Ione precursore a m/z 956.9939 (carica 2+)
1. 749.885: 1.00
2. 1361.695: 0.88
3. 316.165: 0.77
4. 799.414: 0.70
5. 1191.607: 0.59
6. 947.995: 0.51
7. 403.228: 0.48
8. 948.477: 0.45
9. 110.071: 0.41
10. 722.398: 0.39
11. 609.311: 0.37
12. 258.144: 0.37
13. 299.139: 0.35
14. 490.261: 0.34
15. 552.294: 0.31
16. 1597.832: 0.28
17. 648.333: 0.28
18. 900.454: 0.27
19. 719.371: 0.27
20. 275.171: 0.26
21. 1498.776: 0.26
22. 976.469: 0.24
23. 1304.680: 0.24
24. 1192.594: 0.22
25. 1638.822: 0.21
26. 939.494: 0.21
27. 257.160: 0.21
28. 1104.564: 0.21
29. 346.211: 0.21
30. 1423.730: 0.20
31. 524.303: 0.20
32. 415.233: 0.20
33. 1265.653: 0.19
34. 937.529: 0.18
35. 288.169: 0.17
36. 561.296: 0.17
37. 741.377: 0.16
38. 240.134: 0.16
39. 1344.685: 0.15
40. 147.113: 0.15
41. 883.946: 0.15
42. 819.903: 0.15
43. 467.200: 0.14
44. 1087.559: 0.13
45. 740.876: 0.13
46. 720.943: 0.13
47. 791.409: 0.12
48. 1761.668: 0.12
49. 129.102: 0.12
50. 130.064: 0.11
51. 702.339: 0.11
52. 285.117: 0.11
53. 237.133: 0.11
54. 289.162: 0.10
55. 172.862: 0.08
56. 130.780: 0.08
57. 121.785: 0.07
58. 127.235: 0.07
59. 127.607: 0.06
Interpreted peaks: {"y1 +K": 147.113, "y2 +Q": 275.171, "y3 +A": 346.211, "y4 +G": 403.228, "y5 +S": 490.261, "y6 +A": 561.296, "y7 +S": 648.333, "y8 +A": 719.371, "y10 +EQ": 976.469, "y11 +K": 1104.564, "y12 +S": 1191.607, "y13 +L": 1304.680, "y14 +G": 1361.695, "y15 +H": 1498.776, "y15²⁺": 749.885, "y16 +V": 1597.832, "y16²⁺": 799.414, "y17²⁺ +W[+15.9949]": 900.454, "b2 +LW[+15.9949]": 316.165, "b3 +V": 415.233, "b4 +H": 552.294, "b5 +G": 609.311, "b6 +L": 722.398, "b8 +SK": 937.529, "b11 +EQA": 1265.653, "b13 +SA": 1423.730, "b16 +SGA": 1638.822, "b16²⁺": 819.903, "b17²⁺ +Q": 883.946, "y1-H2O": 129.102, "y2-H2O": 257.160, "y2-NH3": 258.144, "y8-NH3": 702.339, "y14-NH3": 1344.685, "y15-H2O²⁺": 740.876, "y15-NH3²⁺": 741.377, "b7-H2O": 791.409, "a2": 288.169, "precursor-H2O²⁺": 947.995, "precursor-NH3²⁺": 948.477, "int VH": 237.133, "Imm-H": 110.071}
First choice: LW[+15.9949]VHGLSKEQASASGAQK
Assignment confidence: 90%
Close rivals: n/a
Molecular formula: C83H133N25O27
Calculated mass: 1911.9803 Da
Mass error: -3.7 ppm
Explained intensity: 85%
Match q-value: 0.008
From protein: Semenogelin-2 (SEMG2, Q02383)
Measured neutral mass: 1911.973 Da
Stretches of unproven order: E9-Q10

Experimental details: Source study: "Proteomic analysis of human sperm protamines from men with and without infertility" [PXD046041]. In terms of species, the sample is from Homo sapiens. The proteins underwent trypsin digestion. Run on Orbitrap Fusion Lumos.